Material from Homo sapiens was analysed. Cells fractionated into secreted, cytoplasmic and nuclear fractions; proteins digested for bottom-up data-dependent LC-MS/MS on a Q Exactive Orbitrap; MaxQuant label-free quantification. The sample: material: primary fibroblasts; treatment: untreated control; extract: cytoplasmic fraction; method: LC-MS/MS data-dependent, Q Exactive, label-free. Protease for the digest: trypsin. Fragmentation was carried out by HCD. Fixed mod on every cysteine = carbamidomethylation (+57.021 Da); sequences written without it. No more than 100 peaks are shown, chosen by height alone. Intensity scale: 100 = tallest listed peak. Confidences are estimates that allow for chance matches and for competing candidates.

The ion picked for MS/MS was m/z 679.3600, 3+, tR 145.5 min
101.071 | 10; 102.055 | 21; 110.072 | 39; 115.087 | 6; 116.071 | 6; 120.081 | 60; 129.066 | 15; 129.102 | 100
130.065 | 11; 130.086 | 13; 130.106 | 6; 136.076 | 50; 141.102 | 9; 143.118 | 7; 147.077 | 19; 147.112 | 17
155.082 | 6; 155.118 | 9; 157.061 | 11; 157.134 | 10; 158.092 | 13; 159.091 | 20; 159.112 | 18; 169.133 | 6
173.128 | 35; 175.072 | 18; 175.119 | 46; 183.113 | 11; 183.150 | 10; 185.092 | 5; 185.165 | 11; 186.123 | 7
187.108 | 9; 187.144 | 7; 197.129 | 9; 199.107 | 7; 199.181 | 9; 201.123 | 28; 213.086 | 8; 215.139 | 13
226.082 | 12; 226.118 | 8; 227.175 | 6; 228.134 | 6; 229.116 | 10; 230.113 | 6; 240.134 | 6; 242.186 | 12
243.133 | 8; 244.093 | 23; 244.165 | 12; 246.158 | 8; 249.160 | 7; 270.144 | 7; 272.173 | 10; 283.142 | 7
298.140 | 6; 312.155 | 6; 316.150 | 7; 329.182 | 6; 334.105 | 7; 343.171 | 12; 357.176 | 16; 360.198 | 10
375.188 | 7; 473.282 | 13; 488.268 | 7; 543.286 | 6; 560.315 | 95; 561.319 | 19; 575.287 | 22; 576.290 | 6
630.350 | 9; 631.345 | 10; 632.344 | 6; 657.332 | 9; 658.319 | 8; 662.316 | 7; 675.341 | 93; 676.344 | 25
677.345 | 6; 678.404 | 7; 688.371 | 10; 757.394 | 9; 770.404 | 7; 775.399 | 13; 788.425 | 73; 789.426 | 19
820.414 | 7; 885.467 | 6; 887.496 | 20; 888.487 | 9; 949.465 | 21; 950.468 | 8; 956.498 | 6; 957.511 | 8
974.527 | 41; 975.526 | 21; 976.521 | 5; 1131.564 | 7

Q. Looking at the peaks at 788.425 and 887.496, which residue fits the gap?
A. With a residue mass of 99.068, valine (V) matches the gap of 99.071.

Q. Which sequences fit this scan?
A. SSSILKGM[Oxidation]ELSVLDSLNAR (0.99)

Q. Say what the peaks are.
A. y5 = 560.315; y6 = 675.341; y7 = 788.425; y1 = 175.119; y9 = 974.527; int(SI-CO) = 173.128; int(SI) = 201.123; y6 isotope = 676.344; b3-H2O = 244.093; b11^2 = 575.287; immonium E = 102.055; y9 isotope = 975.526; b9 = 949.465; y8 = 887.496; y7 isotope = 789.426; y5 isotope = 561.319; a2 = 147.077; int(SV-CO) = 159.112; b2 = 175.072; b4-H2O = 357.176; y4 = 473.282; int(EL-CO) = 215.139; y1-NH3 = 158.092; int(LK) = 242.186; y3-NH3 = 343.171; int(SI-H2O) = 183.113; b2-H2O = 157.061; int(LD) = 229.116; y3 = 360.198; int(SV) = 187.108; int(IL-CO) = 199.181; y6-H2O = 657.332; y6-NH3 = 658.319; b9 isotope = 950.468; int(EL) = 243.133; y2 = 246.158; y9-NH3 = 957.511; b4 = 375.188; int(LDS) = 316.150; int(GM[Oxidation]E) = 334.105; b8 = 820.414; b5 = 488.268; b11-H2O = 1131.564; int(KG) = 186.123; y6 2nd isotope = 677.345; int(IL) = 227.175; int(LDS-H2O) = 298.140; b9-CH4SO = 885.467; y5-NH3 = 543.286; int(LN) = 228.134; y9 2nd isotope = 976.521

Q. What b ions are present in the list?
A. b2, b4, b5, b8, b9 and b11.

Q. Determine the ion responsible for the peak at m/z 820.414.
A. The peak at m/z 820.414 comes from b8, that is, the first 8 residues (SSSILKGM), charge 1+.

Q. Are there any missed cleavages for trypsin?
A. Cleavage was missed after K6, for a total of 1.

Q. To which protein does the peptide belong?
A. AP-3 complex subunit delta-1 (AP3D1, O14617), residues 957 to 975.